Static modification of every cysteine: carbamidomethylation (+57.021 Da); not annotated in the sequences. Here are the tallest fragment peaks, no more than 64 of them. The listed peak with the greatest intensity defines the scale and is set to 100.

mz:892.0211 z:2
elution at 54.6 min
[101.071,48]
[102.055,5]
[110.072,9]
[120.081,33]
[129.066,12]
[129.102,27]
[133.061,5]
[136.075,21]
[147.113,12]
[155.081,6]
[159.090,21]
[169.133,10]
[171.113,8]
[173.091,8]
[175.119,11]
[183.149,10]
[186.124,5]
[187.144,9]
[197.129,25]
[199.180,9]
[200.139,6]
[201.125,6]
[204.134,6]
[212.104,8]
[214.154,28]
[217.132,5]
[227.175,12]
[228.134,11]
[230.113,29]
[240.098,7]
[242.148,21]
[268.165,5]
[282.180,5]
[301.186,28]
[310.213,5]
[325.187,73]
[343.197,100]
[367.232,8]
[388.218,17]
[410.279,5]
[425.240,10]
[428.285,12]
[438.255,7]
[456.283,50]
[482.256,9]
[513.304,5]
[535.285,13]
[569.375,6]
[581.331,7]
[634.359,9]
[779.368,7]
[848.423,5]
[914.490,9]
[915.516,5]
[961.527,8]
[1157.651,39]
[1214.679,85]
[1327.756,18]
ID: ITQIIGPVLDVVFSPGK (confidence 99%)
Mods: none | Formula: C84H139N19O23 | Stretches of unproven order: I1-Q3, P7-V8, L9-V11
Identified fragments:
ion	m/z
imm(Q)	101.071
imm(F)	120.081
y1-H2O	129.102
y1	147.113
GP internal	155.081
IG internal	171.113
y2-H2O	186.124
a2	187.144
b2-H2O	197.129
II-CO internal	199.180
y2	204.134
TQ-H2O internal	212.104
QI-CO internal	214.154
II internal	227.175
TQ internal	230.113
QI internal	242.148
IGP internal	268.165
y3	301.186
PVL internal	310.213
b3-H2O	325.187
b3	343.197
IGPV internal	367.232
y4	388.218
PVLD internal	425.240
a4	428.285
b4	456.283
y5	535.285
b5	569.375
y6	634.359
y9	961.527
y11	1157.651
y12	1214.679
y13	1327.756

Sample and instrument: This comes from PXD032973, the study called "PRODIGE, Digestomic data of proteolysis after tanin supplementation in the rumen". The sample is from Medicago x varia. Cleavage enzyme: trypsin.